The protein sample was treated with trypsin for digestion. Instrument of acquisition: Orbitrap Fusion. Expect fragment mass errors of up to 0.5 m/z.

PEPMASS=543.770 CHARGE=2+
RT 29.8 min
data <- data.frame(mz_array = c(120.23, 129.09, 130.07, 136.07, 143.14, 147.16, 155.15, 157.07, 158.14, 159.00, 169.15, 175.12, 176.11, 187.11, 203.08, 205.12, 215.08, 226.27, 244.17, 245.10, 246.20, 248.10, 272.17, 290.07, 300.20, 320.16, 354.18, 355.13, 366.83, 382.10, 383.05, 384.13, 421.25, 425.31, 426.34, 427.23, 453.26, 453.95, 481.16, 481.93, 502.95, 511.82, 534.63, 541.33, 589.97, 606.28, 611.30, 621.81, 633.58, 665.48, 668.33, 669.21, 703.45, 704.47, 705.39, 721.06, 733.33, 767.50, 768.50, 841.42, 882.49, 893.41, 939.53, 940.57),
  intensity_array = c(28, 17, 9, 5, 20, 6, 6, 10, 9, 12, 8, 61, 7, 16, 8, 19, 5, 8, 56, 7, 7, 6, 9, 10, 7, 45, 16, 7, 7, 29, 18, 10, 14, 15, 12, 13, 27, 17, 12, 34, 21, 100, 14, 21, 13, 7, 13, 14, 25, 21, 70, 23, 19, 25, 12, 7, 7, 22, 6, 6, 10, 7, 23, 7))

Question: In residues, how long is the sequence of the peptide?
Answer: The peptide is 10 residues long.

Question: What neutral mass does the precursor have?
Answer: (m/z − 1.00728) × 2 = 1085.525 Da.

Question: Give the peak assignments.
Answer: 175.12 -> y1 +R, 425.31 -> y3 +LH, 611.30 -> y5 +GE, 668.33 -> y6 +G, 767.50 -> y7 +V, 882.49 -> y8 +D, 939.53 -> y9 +G, 205.12 -> b2 +FG, 320.16 -> b3 +D, 157.07 -> y1-18, 187.11 -> b2-18, 669.21 -> y6 isotope, 768.50 -> y7 isotope, 940.57 -> y9 isotope

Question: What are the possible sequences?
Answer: FGDVGGELHR (confidence 0.99)

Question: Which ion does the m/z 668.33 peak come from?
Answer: The peak at m/z 668.33 is the ion y6, which here means the last 6 residues (GGELHR), charge 1+.

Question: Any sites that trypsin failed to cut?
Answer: Count: 0.